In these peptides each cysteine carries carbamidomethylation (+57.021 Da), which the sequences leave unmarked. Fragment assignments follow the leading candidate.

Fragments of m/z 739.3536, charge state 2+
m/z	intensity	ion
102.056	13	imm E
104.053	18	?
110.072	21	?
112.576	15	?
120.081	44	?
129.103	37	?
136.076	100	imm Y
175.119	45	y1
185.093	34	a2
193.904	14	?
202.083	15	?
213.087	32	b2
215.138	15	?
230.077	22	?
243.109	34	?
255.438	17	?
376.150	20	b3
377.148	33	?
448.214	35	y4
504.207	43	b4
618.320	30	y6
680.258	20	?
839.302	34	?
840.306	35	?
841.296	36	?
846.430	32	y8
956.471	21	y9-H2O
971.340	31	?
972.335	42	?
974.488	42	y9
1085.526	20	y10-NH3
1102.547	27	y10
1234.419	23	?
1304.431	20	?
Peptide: DPYQQDLGIGESR, probability 99%
Error: +5.5 ppm
Backbone bonds with an ion: 7 of 12
Order taken from the database: D1-P2, D6-L7, G8-I9, G10-S12

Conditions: In terms of species, the sample is from Mus musculus. Protease for the digest: trypsin. How were the spectra acquired? On Q Exactive, using HCD.